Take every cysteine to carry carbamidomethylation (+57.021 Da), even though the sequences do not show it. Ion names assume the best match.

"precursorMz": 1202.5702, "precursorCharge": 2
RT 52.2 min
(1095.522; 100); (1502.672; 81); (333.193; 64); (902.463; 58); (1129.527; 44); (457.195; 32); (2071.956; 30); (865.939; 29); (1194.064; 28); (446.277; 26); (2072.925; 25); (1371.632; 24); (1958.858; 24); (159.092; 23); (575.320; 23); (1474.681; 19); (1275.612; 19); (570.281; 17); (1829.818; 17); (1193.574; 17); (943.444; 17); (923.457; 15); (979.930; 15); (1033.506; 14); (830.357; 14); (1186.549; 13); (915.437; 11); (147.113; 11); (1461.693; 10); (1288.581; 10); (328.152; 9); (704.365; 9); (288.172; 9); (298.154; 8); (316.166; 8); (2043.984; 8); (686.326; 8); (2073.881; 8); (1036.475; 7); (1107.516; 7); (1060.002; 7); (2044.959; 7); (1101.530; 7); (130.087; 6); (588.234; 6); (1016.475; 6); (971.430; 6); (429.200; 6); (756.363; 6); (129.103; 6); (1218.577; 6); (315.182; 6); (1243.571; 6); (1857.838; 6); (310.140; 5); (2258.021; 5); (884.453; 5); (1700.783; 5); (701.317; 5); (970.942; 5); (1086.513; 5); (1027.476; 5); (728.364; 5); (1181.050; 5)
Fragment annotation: 129.103 -> y1-H2O, 130.087 -> y1-NH3, 147.113 -> y1, 159.092 -> immonium W, 310.140 -> internal PTE-H2O, 315.182 -> y2-H2O, 316.166 -> y2-NH3, 328.152 -> internal PTE, 333.193 -> y2, 446.277 -> y3, 457.195 -> internal PTEE, 570.281 -> internal PTEEL, 575.320 -> y4, 686.326 -> b13++, 704.365 -> y5, 756.363 -> internal PTEELW, 830.357 -> b8, 865.939 -> y14++, 884.453 -> y7-H2O, 902.463 -> y7, 923.457 -> y15++, 943.444 -> b9, 971.430 -> b18-NH3++, 979.930 -> b18++, 1016.475 -> y17++, 1027.476 -> b19-H2O++, 1033.506 -> y8, 1036.475 -> b19++, 1060.002 -> y18++, 1086.513 -> y19-H2O++, 1095.522 -> y19++, 1101.530 -> a10, 1129.527 -> b10, 1186.549 -> b11, 1193.574 -> precursor-H2O++, 1194.064 -> precursor-NH3++, 1218.577 -> y10, 1243.571 -> b12, 1275.612 -> y11, 1371.632 -> b13, 1461.693 -> y12, 1474.681 -> a14, 1502.672 -> b14, 1700.783 -> b16, 1829.818 -> b17, 1958.858 -> b18, 2071.956 -> b19, 2258.021 -> b20
Proposed peptides:
1. VDASGEDRLWGGQMPTEELWK (0.99)
Formula: C105H158N28O35S | Calculated mass: 2403.1165 Da | Precursor error: +3.9 ppm | Protein's organism: Homo sapiens | Measured neutral mass: 2403.126 Da

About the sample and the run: Sample organism: Homo sapiens. Cleavage enzyme: trypsin. The peptide ions were fragmented by HCD.